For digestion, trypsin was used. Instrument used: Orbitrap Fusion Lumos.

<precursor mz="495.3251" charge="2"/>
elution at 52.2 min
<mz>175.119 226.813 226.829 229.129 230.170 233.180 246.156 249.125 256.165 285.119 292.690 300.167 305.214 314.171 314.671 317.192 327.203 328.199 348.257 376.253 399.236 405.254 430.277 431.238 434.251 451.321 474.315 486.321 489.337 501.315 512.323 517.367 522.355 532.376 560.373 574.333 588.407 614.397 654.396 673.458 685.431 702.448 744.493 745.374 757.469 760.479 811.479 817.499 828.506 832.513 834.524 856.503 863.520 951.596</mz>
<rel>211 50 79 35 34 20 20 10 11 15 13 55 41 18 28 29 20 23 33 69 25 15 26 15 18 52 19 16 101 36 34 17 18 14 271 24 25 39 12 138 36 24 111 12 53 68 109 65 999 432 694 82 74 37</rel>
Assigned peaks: b_3 = 560.373 | y_1 = 175.119 | b_4 = 673.458 | b_5 = 744.493 | b_2 = 489.337 | b_1 = 376.253 | y_3-NH3 = 300.167 | cleaved tag = 305.214 | y_6 = 614.397 | y_5 = 501.315 | y_2-NH3 = 229.129 | a_1 = 348.257 | y_3 = 317.192 | y_4 = 430.277 | AIAA internal = 327.203 | y_2 = 246.156 | precursor-H2O++ = 486.321 | a_3 = 532.376 | AIA internal = 256.165
Call: (tmtpro)-ALAIAAR, probability 99%
Modified residues: a TMTpro tag on the N-terminus; Chemical formula: C38[13C]7H81N11[15N]2O11; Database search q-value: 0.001; Measured neutral mass: 988.636 Da; Residues the ladder does not order: none